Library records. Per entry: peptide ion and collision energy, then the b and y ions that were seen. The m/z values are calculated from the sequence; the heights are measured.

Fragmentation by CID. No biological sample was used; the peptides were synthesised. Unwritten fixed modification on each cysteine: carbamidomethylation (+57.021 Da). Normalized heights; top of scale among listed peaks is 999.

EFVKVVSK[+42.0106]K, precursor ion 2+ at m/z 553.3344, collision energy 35
277.118 280 b2
317.218 110 y2
365.745 170 y6++
376.187 110 b3
404.250 480 y3
415.279 270 y7++
488.813 400 y8++
503.319 869 y4
504.282 170 b4
602.387 999 y5
603.350 330 b5
702.419 160 b6
730.482 729 y6
789.451 40 b7
829.551 340 y7
959.556 140 b8
976.619 10 y8

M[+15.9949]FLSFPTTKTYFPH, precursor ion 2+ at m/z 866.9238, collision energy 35
253.130 89 y2
295.111 111 b2
400.198 67 y3
408.195 200 b3
495.227 67 b4
546.280 44 y9++
563.261 44 y4
585.797 22 b10++
619.814 67 y10++
642.296 67 b5
663.330 89 y11++
664.309 111 y5
667.328 22 b11++
719.872 178 y12++
739.348 44 b6
740.863 67 b12++
789.389 133 b13++
792.404 200 y6
793.406 133 y13++
840.396 266 b7
893.452 44 y7
941.444 44 b8
994.499 44 y8
1069.539 89 b9
1091.552 999 y9
1170.586 44 b10
1238.620 178 y10
1325.652 266 y11
1333.650 200 b11
1438.737 44 y12
1480.718 621 b12
1577.771 133 b13

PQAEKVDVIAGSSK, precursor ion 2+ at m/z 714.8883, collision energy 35
226.119 370 b2
234.145 120 y2
297.156 170 b3
321.177 140 y3
378.198 360 y4
384.698 20 b7++
388.711 30 y8++
426.198 170 b4
434.232 40 b8++
438.245 20 y9++
449.235 809 y5
490.774 80 b9++
502.293 20 y10++
526.293 200 b10++
554.293 200 b5
554.803 60 b11++
562.320 380 y6
566.814 30 y11++
598.320 50 b12++
602.333 70 y12++
641.836 340 b13++
653.362 220 b6
661.388 999 y7
666.362 40 y13++
768.389 749 b7
776.415 559 y8
867.457 450 b8
875.483 609 y9
980.541 719 b9
1051.578 549 b10
1108.600 250 b11
1195.632 350 b12
1203.658 789 y12
1282.664 250 b13

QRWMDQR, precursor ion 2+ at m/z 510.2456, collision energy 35
175.119 67 y1
285.167 133 b2
303.178 999 y2
418.204 67 y3
423.190 67 b6++
446.216 200 y6++
471.246 100 b3
602.287 67 b4
717.314 999 b5
735.324 67 y5
845.372 67 b6